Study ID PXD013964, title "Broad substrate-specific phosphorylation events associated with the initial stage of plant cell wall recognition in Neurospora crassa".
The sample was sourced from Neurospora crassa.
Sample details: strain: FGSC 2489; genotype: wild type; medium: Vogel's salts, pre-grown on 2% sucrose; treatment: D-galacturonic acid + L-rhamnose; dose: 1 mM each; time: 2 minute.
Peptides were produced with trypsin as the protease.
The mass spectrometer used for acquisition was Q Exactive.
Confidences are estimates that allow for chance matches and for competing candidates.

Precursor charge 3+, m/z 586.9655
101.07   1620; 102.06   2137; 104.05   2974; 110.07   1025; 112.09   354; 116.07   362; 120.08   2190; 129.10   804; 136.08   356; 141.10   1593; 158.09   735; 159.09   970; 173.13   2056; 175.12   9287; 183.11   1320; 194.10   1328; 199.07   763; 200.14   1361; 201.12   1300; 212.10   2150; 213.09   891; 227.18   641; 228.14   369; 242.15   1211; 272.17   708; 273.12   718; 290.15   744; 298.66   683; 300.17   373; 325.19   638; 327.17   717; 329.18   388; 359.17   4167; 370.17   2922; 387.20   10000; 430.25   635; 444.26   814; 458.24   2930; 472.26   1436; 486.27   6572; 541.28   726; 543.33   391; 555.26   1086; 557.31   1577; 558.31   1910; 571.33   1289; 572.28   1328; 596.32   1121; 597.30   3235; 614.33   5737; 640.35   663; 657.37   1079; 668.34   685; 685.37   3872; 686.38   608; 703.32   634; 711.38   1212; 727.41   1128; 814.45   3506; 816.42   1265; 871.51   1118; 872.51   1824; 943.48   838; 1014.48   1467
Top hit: IPNFVNMESLQVPDR, 99%
PTMs: none | Formula: C77H123N21O24S | Calculated mass: 1757.8771 Da | Precursor error: -1.4 ppm | Bonds covered: 12 of 14 | Source protein: Saccharopine dehydrogenase [NAD(+), L-lysine-forming] (lys-4, Q7SFX6) | Taxon: Neurospora crassa | Order taken from the database: I1-N3
Peak annotations: 101.07 imm Q, 102.06 imm E, 104.05 imm M, 112.09 imm R-NH3, 120.08 imm F, 158.09 y(1)-NH3, 173.13 internal SL-CO, 175.12 y(1), 183.11 internal SL-H2O, 194.10 y(3)++, 200.14 internal QV-CO, 201.12 internal SL, 212.10 internal PN, 213.09 internal PD, 228.14 internal QV, 242.15 internal LQ, 273.12 y(2)-NH3, 290.15 y(2), 298.66 y(5)-H2O++, 325.19 b(3), 329.18 internal SLQ, 359.17 internal PNF, 370.17 y(3)-NH3, 387.20 y(3), 444.26 a(4), 458.24 internal PNFV, 472.26 b(4), 486.27 y(4), 543.33 a(5), 571.33 b(5), 572.28 internal PNFVN, 596.32 y(5)-H2O, 597.30 y(5)-NH3, 614.33 y(5), 657.37 a(6), 668.34 b(6)-NH3, 685.37 b(6), 727.41 y(6), 814.45 y(7), 943.48 y(8), 1014.48 b(9)-H2O